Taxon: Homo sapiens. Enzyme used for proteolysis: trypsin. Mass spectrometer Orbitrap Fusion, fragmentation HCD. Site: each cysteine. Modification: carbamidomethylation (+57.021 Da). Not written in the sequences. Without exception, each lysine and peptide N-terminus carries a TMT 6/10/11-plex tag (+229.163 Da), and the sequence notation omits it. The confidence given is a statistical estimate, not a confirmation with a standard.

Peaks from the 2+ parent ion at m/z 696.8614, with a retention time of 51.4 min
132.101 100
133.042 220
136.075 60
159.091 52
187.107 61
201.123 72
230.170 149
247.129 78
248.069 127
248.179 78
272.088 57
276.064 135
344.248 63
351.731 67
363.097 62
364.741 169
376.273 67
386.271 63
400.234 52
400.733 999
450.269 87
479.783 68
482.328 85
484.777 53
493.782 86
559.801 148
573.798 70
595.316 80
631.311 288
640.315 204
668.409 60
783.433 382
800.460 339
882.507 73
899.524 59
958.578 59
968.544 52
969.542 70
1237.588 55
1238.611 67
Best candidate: RLWDVSCDL [0.99]
PTMs: only the fixed ones; Molecular formula: C58[13C]4H98N15[15N]O18S; Calculated monoisotopic mass: 1391.7070 Da; Explained intensity: 73%; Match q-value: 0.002; Specificity: one end was not made by the enzyme; Stretches of unproven order: L2-D4
Fragment assignments: {"b4 2+": 400.733, "b4-NH3": 783.433, "b4": 800.460, "b8 2+": 631.311, "C(cam) immonium": 133.042, "intact tag": 230.170, "int. CD": 276.064, "int. SC": 248.069, "y1": 132.101, "b5 2+": 450.269, "b6 2+": 493.782, "b2-NH3": 482.328, "y2": 247.129, "b5-NH3": 882.507, "b7 2+": 573.798, "b6-NH3": 969.542, "b1": 386.271, "int. SCD": 363.097, "int. VS": 187.107, "b3-NH3": 668.409, "b5": 899.524, "b6-H2O 2+": 484.777, "W immonium": 159.091, "b6-H2O": 968.544}